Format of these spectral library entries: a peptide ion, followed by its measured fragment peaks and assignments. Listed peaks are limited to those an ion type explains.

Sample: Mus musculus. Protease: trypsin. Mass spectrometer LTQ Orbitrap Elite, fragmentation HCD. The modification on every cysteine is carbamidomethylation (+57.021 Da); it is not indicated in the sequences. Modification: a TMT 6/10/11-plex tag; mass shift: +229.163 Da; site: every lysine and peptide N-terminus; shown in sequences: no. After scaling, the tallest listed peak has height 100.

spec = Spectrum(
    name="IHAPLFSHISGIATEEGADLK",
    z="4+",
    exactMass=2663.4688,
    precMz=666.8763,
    data=[(376.275,100,"y1"),(230.170,65,"intact tag"),(489.362,46,"y2"),(110.071,44,"imm. H"),(604.390,36,"y3"),(695.394,29,"b11^2"),(551.353,28,"b3"),(566.830,27,"b8^2"),(343.254,26,"b1"),(557.820,22,"b8-H2O^2"),(686.391,22,"b11-H2O^2"),(102.055,20,"imm. E"),(120.081,18,"imm. F"),(623.368,18,"b9^2"),(480.315,17,"b2"),(751.940,17,"b12^2"),(732.447,16,"y5"),(171.113,15,"int(GI)"),(995.590,15,"b7"),(231.098,14,"int(TE)"),(658.396,14,"y4-NH3"),(977.580,12,"b7-H2O"),(675.424,12,"y4"),(489.289,10,"b7-H2O^2"),(315.260,9,"a1")]
)
Certainty: very strong

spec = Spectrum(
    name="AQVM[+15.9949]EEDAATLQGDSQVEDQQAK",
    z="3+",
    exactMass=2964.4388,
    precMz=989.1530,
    data=[(528.338,100,"b3"),(230.171,86,"intact tag"),(376.274,77,"y1"),(447.312,73,"y2"),(429.266,52,"b2"),(675.373,49,"b4"),(1048.474,46,"b7"),(1126.562,40,"b9-CH4SO"),(500.335,40,"a3"),(575.373,39,"y3"),(804.415,32,"b5"),(686.406,31,"y4-NH3"),(703.429,26,"y4"),(818.455,23,"y5"),(301.205,18,"b1"),(740.417,18,"b5-CH4SO")]
)
Certainty: very strong

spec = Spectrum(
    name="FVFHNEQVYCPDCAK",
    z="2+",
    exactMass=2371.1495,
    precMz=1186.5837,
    data=[(230.170,100,"intact tag"),(377.238,71,"b1"),(476.308,62,"b2"),(623.372,35,"b3"),(376.277,30,"y1"),(819.425,30,"y5"),(349.243,27,"a1"),(607.345,25,"y3"),(448.312,21,"a2"),(110.071,16,"imm. H"),(732.439,15,"a4"),(760.432,14,"b4"),(252.108,13,"int(HN)"),(979.457,12,"y6"),(447.315,11,"y2"),(595.384,11,"a3"),(285.135,8,"int(FH)"),(874.471,8,"b5"),(1003.525,8,"b6"),(1142.532,6,"y7"),(372.152,5,"int(NEQ)"),(1131.576,5,"b7")]
)
Certainty: very strong

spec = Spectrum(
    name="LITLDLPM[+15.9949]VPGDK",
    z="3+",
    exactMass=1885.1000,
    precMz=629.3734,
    data=[(785.497,100,"b5"),(645.377,67,"y4"),(376.276,47,"y1"),(245.096,46,"int(PM[+15.9949])"),(230.170,45,"intact tag"),(898.583,29,"b6"),(548.324,27,"y3"),(343.254,26,"b1"),(456.339,18,"b2"),(557.386,18,"b3"),(323.192,14,"y4^2"),(670.470,10,"b4"),(744.445,7,"y5"),(315.259,7,"a1"),(491.299,6,"y2"),(870.585,5,"a6"),(539.373,4,"b3-H2O")]
)
Certainty: very strong

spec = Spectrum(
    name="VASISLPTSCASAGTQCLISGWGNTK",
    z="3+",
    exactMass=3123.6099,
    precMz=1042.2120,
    data=[(687.424,100,"b5"),(800.509,74,"b6"),(230.170,50,"intact tag"),(782.501,50,"b6-H2O"),(669.414,47,"b5-H2O"),(648.390,41,"y4"),(487.306,38,"b3"),(978.519,36,"y7"),(600.391,33,"b4"),(891.488,23,"y6"),(329.240,22,"b1"),(376.277,21,"y1"),(400.276,19,"b2"),(477.321,17,"y2"),(772.512,15,"a6"),(246.127,13,"int(CL-CO)"),(1091.601,12,"y8"),(834.469,12,"y5"),(582.380,10,"b4-H2O"),(159.092,9,"imm. W"),(301.244,9,"a1"),(572.398,9,"a4"),(459.312,9,"a3"),(591.365,8,"y3"),(199.108,8,"int(PT)"),(998.615,8,"b8"),(133.042,7,"imm. C(cam)"),(289.098,6,"int(QC)"),(159.076,6,"int(AS)"),(181.097,6,"int(PT-H2O)"),(402.182,6,"int(QCL)"),(274.122,6,"int(CL)"),(171.112,6,"int(PT-CO)")]
)
Certainty: very strong

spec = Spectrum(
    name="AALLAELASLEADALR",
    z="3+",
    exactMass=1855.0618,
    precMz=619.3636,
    data=[(798.490,100,"b6"),(598.410,75,"b4"),(669.448,65,"b5"),(485.330,53,"b3"),(874.457,37,"y8"),(545.308,36,"y5"),(359.244,36,"y3"),(175.119,35,"y1"),(230.171,35,"intact tag"),(674.345,30,"y6"),(945.507,21,"y9"),(372.242,17,"b2"),(102.055,16,"imm. E"),(201.087,15,"int(AE)"),(787.431,13,"y7"),(770.498,12,"a6"),(301.207,10,"b1"),(158.093,9,"y1-NH3"),(185.128,8,"int(AL)"),(641.451,8,"a5")]
)
Certainty: very strong